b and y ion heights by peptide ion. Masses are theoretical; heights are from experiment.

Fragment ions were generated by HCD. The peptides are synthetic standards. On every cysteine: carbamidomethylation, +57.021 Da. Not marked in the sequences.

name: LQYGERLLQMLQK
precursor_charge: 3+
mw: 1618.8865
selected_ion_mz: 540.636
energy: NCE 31
# mass,Relative intensity,label
147.113,26,y1
242.150,47,b2
275.171,10,y2
388.255,8,y3
405.213,3,b3
430.735,5,b7 2+
519.296,7,y4
579.837,3,y9 2+
608.348,22,y10 2+
616.826,3,b10 2+
647.354,8,y5
689.879,100,y11 2+
737.398,5,b12 2+
753.909,21,y12 2+
760.439,3,y6
860.462,12,b7
1232.646,6,b10

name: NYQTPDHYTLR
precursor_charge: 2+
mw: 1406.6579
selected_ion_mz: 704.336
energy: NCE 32
# mass,Relative intensity,label
175.119,8,y1
278.114,20,b2
288.203,2,y2
345.190,2,y5 2+
389.251,8,y3
406.172,24,b3
451.230,17,y7 2+
501.754,12,y8 2+
507.220,6,b4
552.314,9,y4
565.783,5,y9 2+
647.315,10,y10 2+
689.373,38,y5
804.400,7,y6
901.453,100,y7
1002.500,49,y8
1130.559,31,y9

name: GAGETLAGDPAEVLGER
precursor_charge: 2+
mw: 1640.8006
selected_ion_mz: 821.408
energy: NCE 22
# mass,Relative intensity,label
129.066,1,b2
175.119,7,y1
186.087,3,b3
304.162,3,y2
315.130,17,b4
361.183,25,y3
416.178,22,b5
435.738,1,y8 2+
474.267,21,y4
493.251,5,y9 2+
529.262,49,b6
557.280,2,y11 2+
573.336,14,y5
600.299,60,b7
613.822,3,y12 2+
657.320,11,b8
664.346,13,y13 2+
702.378,5,y6
728.868,2,y14 2+
757.378,9,y15 2+
772.347,46,b9
869.400,1,b10
870.468,88,y8
940.437,2,b11
985.495,21,y9
1042.516,100,y10
1069.480,5,b12
1113.553,74,y11
1168.548,5,b13
1226.638,20,y12
1281.632,6,b14
1327.685,12,y13
1338.654,1,b15
1467.696,2,b16

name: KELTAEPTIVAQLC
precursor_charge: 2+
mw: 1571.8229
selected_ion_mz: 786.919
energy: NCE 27
# mass,Relative intensity,label
179.048,62,y1
258.145,2,b2
292.133,100,y2
371.229,5,b3
420.191,15,y3
435.732,1,b8 2+
472.277,4,b4
491.228,20,y4
492.274,12,b9 2+
541.808,36,b10 2+
543.314,10,b5
577.327,29,b11 2+
590.297,11,y5
641.356,14,b12 2+
672.356,43,b6
697.898,13,b13 2+
703.381,2,y6
769.409,2,b7
870.457,10,b8
901.481,15,y8
983.541,49,b9
1030.524,2,y9
1082.609,42,b10
1153.646,28,b11
1202.609,1,y11
1281.705,38,b12
1394.789,12,b13

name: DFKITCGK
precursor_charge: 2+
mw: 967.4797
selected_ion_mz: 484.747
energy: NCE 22
# mass,Relative intensity,label
147.113,1,y1
204.134,3,y2
263.103,7,b2
353.699,33,y6 2+
364.165,4,y3
391.198,5,b3
427.234,100,y7 2+
465.213,20,y4
504.282,8,b4
578.297,46,y5
605.329,1,b5
706.392,24,y6
765.360,1,b6
822.381,1,b7